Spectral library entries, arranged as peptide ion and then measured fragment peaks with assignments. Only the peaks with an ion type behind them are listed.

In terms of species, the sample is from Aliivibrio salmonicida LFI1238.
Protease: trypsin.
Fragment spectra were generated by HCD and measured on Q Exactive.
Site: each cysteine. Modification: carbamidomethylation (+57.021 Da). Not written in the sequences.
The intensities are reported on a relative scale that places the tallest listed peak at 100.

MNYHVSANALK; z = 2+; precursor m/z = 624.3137
> (87.056,12) Imm-N
> (104.053,79) Imm-M
> (110.072,97) Imm-H
> (129.102,98) y1-H2O
> (130.086,64) y1-NH3
> (136.076,36) Imm-Y
> (147.113,100) y1
> (229.064,18) b2-NH3
> (246.090,80) b2
> (260.197,28) y2
> (331.233,15) y3
> (344.157,20) int SANA
> (420.240,43) y8++
> (501.771,15) y9++
> (518.217,24) a4
> (546.213,27) b4
> (603.346,54) y6
> (645.283,17) b5
> (702.414,56) y7
> (839.472,21) y8
> (917.387,12) b8
> (988.426,16) b9
Chance of being right: 0.99

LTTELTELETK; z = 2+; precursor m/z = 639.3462
> (102.055,16) Imm-E
> (129.102,36) y1-H2O
> (130.086,22) y1-NH3
> (147.113,26) y1
> (175.108,9) int TT-CO
> (185.092,26) int TT-H2O
> (187.144,100) a2
> (197.128,48) b2-H2O
> (203.103,46) int TT
> (213.087,22) int TE-H2O
> (215.139,70) b2
> (225.123,4) int EL-H2O
> (230.150,10) y2-H2O
> (231.097,61) int TE
> (243.134,14) int EL
> (248.160,53) y2
> (298.176,27) b3-H2O
> (314.135,12) int TTE-H2O
> (326.171,19) int TEL-H2O
> (332.145,8) int TTE
> (344.181,24) int TEL
> (359.192,19) y3-H2O
> (377.203,11) y3
> (417.233,5) y7++
> (427.219,14) b4-H2O
> (445.229,12) b4
> (473.224,8) int ELTE
> (490.287,23) y4
> (523.273,9) y9-H2O++
> (619.330,15) y5
> (720.377,54) y6
> (815.453,4) y7-H2O
> (833.461,42) y7
> (962.504,17) y8
> (1063.551,27) y9
> (1164.602,6) y10
Chance of being right: 0.99

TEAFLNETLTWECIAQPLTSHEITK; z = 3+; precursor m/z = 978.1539
> (201.087,5) int EA
> (203.103,41) a2
> (211.144,6) int PL
> (213.087,7) b2-H2O
> (215.139,8) int TL
> (219.113,9) int AF
> (228.134,5) int LN
> (231.098,83) b2
> (244.093,11) int NE
> (246.127,7) int CI-CO
> (248.161,9) y2
> (260.139,5) int TW-CO
> (274.122,5) int CI
> (284.124,10) b3-H2O
> (288.134,9) int TW
> (290.080,5) int EC
> (302.135,73) b3
> (316.129,6) int WE
> (327.130,11) int NET-H2O
> (332.197,5) int AFL
> (345.141,5) int NET
> (354.142,5) int SHE
> (357.177,5) int LNE
> (361.245,7) y3
> (417.177,5) int TWE
> (421.208,14) a4
> (431.193,4) b4-H2O
> (449.203,15) b4
> (476.160,6) int WEC
> (490.288,7) y4
> (513.286,10) y9++
> (536.282,5) int PLTSH
> (544.277,8) b5-H2O
> (562.288,5) b5
> (568.805,5) y10-NH3++
> (627.347,11) y5
> (659.303,5) b6-NH3
> (665.325,13) int PLTSHE
> (714.379,14) y6
> (815.426,18) y7
> (928.510,5) y8
> (1007.557,6) y9-H2O
> (1025.563,100) y9
> (1135.613,6) y10-H2O
> (1136.599,20) y10-NH3
> (1153.626,9) y10
> (1224.657,34) y11
> (1337.748,10) y12
> (1497.777,14) y13
> (1626.815,13) y14
> (1812.895,8) y15
> (1913.946,7) y16
Chance of being right: 0.99